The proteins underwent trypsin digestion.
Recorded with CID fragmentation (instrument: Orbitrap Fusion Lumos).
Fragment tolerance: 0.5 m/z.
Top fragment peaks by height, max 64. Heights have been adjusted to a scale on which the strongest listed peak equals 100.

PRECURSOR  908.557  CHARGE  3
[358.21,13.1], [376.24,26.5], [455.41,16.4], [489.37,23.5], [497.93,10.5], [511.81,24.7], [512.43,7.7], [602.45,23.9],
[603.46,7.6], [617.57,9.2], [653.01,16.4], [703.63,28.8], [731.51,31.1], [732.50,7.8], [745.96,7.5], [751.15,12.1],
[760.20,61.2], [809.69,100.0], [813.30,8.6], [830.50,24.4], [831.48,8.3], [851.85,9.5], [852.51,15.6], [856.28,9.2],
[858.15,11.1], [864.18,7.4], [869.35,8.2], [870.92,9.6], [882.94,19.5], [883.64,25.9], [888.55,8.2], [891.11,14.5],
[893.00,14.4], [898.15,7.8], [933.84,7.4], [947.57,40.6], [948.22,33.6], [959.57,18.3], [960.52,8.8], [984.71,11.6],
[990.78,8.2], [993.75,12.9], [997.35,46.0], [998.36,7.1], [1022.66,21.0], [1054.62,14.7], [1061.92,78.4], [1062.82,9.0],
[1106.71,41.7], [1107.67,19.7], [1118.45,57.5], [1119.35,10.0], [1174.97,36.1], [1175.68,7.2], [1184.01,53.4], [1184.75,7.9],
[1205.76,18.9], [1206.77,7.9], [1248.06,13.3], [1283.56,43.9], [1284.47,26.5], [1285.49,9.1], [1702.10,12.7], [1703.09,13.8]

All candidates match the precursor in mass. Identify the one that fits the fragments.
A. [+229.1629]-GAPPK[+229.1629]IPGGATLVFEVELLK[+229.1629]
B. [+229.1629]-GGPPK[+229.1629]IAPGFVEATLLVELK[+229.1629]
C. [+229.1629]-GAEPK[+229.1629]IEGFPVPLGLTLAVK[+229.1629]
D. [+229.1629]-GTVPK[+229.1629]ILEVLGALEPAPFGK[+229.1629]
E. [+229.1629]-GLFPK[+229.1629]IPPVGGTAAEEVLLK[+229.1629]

Answer A: [+229.1629]-GAPPK[+229.1629]IPGGATLVFEVELLK[+229.1629].

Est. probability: 99%
Fragment annotation: 376.24 y1 +K[+229.1629], 489.37 y2 +L, 602.45 y3 +L, 731.51 y4 +E, 830.50 y5 +V, 959.57 y6 +E, 1106.71 y7 +F, 1205.76 y8 +V, 745.96 y11²⁺ +ATL, 1702.10 y14 +PGG, 851.85 y14²⁺, 1184.01 y18²⁺, 813.30 y19³⁺ +A, 358.21 b2 +[+229.1629]-GA, 1022.66 b6, 511.81 b6²⁺, 617.57 b9²⁺ +PGG, 653.01 b10²⁺ +A, 703.63 b11²⁺ +T, 760.20 b12²⁺ +L, 809.69 b13²⁺ +V, 882.94 b14²⁺ +F, 947.57 b15²⁺ +E, 997.35 b16²⁺ +V, 1061.92 b17²⁺ +E, 1118.45 b18²⁺ +L, 1174.97 b19²⁺ +L, 1175.68 y18-NH3²⁺, 455.41 b5²⁺ or b3, 751.15 b12-H2O²⁺ or y17-H2O³⁺, 732.50 y4 M+1, 831.48 y5 M+1, 960.52 y6 M+1, 1107.67 y7 M+1, 1206.77 y8 M+1, 1703.09 y14 M+1